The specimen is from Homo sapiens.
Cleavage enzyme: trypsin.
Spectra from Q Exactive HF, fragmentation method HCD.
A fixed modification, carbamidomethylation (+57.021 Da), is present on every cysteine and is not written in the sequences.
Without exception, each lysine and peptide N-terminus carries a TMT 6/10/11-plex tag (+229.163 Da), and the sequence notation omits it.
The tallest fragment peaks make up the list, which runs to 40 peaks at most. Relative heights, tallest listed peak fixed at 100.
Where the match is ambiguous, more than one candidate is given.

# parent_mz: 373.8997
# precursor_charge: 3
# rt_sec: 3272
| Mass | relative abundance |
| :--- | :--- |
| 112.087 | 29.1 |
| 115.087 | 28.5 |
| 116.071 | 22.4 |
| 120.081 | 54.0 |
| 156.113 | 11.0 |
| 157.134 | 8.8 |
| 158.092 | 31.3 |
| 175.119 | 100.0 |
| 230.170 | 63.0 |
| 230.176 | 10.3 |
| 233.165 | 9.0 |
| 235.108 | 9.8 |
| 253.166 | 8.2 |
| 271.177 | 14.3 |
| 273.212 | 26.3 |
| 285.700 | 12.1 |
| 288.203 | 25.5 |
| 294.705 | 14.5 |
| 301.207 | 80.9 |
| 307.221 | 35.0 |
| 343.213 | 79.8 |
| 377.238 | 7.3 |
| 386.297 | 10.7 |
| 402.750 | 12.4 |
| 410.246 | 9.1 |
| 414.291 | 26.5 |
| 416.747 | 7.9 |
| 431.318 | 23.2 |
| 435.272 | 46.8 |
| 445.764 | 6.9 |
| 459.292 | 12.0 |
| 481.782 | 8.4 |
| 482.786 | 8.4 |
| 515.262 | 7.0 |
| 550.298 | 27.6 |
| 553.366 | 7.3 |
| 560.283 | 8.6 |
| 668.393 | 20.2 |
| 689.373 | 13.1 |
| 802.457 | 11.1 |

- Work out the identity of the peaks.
  112.087 = immonium R-NH3 | 120.081 = immonium F | 158.092 = y1-NH3 | 175.119 = y1 | 230.170 = cleaved tag | 271.177 = y2-NH3 | 273.212 = a1 | 285.700 = b3 2+ | 288.203 = y2 | 301.207 = b1 | 343.213 = b4 2+ | 386.297 = a2 | 410.246 = y6 2+ | 414.291 = b2 | 416.747 = b5 2+ | 435.272 = y3 | 550.298 = y4 | 553.366 = b3-NH3 | 668.393 = b4-NH3 | 689.373 = y5-NH3 | 802.457 = y6-NH3

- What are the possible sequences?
  ALRDFLR
Assignment confidence: 0.99

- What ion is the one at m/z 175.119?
  The peak at m/z 175.119 belongs to y1, i.e. the last residue (R), charge 1+.

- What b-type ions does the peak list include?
  b1, b2, b3, b4 and b5.

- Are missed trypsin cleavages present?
  Yes: after R3 (1 in all).

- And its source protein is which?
  Carbonyl reductase [NADPH] 1 (CBR1, P16152), residues 72 to 78; the same sequence is also encoded elsewhere (other genes: 1).